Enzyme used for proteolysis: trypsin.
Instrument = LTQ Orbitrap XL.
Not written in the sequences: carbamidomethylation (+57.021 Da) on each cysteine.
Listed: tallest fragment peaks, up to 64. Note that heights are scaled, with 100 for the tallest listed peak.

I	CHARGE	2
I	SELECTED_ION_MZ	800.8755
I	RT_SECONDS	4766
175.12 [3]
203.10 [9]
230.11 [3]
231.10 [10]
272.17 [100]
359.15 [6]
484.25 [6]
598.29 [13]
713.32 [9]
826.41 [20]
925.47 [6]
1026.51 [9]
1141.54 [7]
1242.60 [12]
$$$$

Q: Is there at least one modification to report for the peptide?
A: No modifications to list.

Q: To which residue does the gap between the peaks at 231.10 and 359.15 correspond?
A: Observed difference: 128.05. Matching residue: glutamine (Q). Residue mass: 128.06.

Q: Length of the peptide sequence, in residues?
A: The peptide is 14 residues long.

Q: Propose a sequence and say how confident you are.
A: TEQTDTVLDNPDPR [secure]

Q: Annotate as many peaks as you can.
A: 272.17 is y2, 826.41 is y7, 598.29 is y5, 1242.60 is y11, 231.10 is b2, 713.32 is y6, 203.10 is a2, 1026.51 is y9, 1141.54 is y10, 925.47 is y8, 359.15 is b3, 484.25 is y4, 230.11 is QT internal, 175.12 is y1

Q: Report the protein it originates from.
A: N5-carboxyaminoimidazole ribonucleotide mutase (purE, Q88C47), residues 148 to 161.

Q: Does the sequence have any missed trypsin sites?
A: None present.

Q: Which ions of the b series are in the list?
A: b2 and b3.

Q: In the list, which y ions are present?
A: y1, y2, y4, y5, y6, y7, y8, y9, y10 and y11.